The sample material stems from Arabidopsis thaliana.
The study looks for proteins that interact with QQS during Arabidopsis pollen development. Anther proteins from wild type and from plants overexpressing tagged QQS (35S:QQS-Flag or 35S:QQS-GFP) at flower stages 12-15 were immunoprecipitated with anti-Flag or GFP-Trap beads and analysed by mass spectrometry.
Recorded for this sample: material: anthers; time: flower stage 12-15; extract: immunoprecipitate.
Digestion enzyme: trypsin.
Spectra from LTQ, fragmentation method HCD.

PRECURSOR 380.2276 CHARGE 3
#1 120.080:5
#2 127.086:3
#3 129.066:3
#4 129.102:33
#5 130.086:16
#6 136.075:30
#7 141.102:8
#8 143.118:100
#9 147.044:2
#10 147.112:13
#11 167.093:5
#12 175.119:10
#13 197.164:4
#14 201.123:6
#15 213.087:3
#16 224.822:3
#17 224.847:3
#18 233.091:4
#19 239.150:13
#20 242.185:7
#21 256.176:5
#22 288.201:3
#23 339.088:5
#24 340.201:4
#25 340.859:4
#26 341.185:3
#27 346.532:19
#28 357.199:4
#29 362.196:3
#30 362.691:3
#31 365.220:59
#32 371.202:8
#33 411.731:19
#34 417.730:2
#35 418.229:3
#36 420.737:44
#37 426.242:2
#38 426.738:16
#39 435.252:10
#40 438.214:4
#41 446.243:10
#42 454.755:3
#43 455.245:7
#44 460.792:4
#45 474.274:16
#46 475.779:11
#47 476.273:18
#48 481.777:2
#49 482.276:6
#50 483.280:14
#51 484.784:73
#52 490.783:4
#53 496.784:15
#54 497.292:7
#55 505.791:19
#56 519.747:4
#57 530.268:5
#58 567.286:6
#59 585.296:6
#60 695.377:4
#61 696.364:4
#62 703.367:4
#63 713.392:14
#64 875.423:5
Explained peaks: 129.102 y1-H2O; 130.086 y1-NH3; 143.118 a1; 147.112 y1; 213.087 internal PD; 242.185 a2; 256.176 internal VR; 341.185 y3-H2O; 357.199 y6²⁺; 426.242 y7-H2O²⁺; 426.738 y7-NH3²⁺; 435.252 y7²⁺; 475.779 y8-H2O²⁺; 476.273 y8-NH3²⁺; 484.784 y8²⁺; 496.784 b8²⁺; 567.286 internal PTRPD; 695.377 y6-H2O; 696.364 y6-NH3; 713.392 y6
Leading candidate: (cam)-LVRPTRPDK
Match confidence: fairly high
Alternative assignments: none found
Formula: C49H87N17O14; Theoretical neutral mass: 1137.6618 Da; Bond coverage: 4 of 8; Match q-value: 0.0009; Precursor neutral mass: 1137.661 Da; Order not shown by the fragments: P4-D8